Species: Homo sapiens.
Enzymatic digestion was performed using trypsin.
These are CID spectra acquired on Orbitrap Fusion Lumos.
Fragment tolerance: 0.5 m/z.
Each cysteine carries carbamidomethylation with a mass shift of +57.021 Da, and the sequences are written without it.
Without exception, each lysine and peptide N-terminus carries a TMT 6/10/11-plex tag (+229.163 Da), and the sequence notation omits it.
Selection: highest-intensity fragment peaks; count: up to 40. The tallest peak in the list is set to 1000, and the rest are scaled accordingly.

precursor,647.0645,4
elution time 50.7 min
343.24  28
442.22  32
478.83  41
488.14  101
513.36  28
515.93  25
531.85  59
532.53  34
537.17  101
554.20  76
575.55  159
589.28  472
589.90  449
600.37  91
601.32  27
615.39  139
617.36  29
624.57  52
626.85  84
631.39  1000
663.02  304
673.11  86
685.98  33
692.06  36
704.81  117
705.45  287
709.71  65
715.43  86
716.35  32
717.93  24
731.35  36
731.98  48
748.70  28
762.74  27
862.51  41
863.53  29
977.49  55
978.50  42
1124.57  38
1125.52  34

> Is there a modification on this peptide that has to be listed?
Yes, this peptide carries oxidation on M10.

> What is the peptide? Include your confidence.
- SKGESDDFHM[Oxidation]DFDSAVAPR (high)

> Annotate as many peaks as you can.
343.24 = y3; 442.22 = y4; 488.14 = b9+++; 513.36 = y5; 531.85 = b6++; 537.17 = b10+++; 575.55 = b11+++; 589.28 = b7++; 600.37 = y6; 601.32 = y6 M+1; 631.39 = y11++; 663.02 = b8++ or b13+++; 704.81 = y12++; 715.43 = y7; 716.35 = y7 M+1; 977.49 = y9; 978.50 = y9 M+1; 1124.57 = y10

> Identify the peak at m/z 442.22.
Peak at m/z 442.22, assigned y4: the last 4 residues (VAPR), charge 1+.

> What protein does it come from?
DNA topoisomerase 2-alpha (TOP2A, P11388), residues 1491 to 1509.